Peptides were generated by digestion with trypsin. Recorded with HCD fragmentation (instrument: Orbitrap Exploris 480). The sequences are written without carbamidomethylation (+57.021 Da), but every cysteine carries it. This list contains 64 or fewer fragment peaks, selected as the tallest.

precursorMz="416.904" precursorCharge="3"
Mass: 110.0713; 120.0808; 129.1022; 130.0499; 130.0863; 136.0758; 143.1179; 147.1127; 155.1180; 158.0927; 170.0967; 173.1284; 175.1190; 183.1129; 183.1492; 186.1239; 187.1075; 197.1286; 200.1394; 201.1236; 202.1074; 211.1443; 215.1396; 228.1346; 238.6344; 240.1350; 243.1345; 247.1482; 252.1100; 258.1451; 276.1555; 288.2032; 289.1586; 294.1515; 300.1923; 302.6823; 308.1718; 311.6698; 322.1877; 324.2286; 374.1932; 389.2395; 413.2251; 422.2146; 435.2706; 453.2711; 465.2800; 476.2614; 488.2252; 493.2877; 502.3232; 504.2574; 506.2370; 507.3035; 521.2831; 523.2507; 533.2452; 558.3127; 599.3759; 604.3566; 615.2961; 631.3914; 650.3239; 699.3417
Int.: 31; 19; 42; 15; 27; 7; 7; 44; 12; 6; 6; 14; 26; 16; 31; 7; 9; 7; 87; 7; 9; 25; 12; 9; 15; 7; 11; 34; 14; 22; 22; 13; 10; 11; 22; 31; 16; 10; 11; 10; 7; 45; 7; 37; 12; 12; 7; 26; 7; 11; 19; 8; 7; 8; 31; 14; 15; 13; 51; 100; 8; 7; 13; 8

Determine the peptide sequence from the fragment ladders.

The precursor, m/z 416.904 with charge state 3+, has neutral mass 1247.690 Da.

y ladder, starting at 19.018 for water plus a proton, read from the C-terminus:
y1 147.1127: +128.0949 = K
y2 276.1555: +129.0428 = E
y3 389.2395: +113.0840 = L/I
y4 502.3232: +113.0837 = L/I
y5 599.3759: +97.0527 = P
Gap from the last y ion to MH+: 649.32 = an unassigned stretch

b series, N-terminal end first, starting from the mass of a proton (1.007):
b? 308.1718: +307.1645 = an unassigned stretch
b? 422.2146: +114.0428 = N
b? 521.2831: +99.0685 = V
b? 650.3239: +129.0408 = E

So far the sequence reads <307.1645>NVEPLLEK, with masses in place of the unread parts. Mass does not tell L from I, so L stands for either.

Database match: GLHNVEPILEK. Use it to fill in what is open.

307.1645 = GLH (calculated 307.164)
The whole peptide comes to 1247.687 Da, against 1247.690 measured.

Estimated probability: 0.99
Fragment matches:
mz,ion
110.0713,immonium H
129.1022,y1-H2O
130.0863,y1-NH3
143.1179,a2
147.1127,y1
258.1451,y2-H2O
276.1555,y2
300.1923,y5^2
308.1718,b3
324.2286,int(PIL)
374.1932,b7^2
389.2395,y3
422.2146,b4
453.2711,int(EPIL)
493.2877,a5
502.3232,y4
504.2574,b5-NH3
521.2831,b5
599.3759,y5
650.3239,b6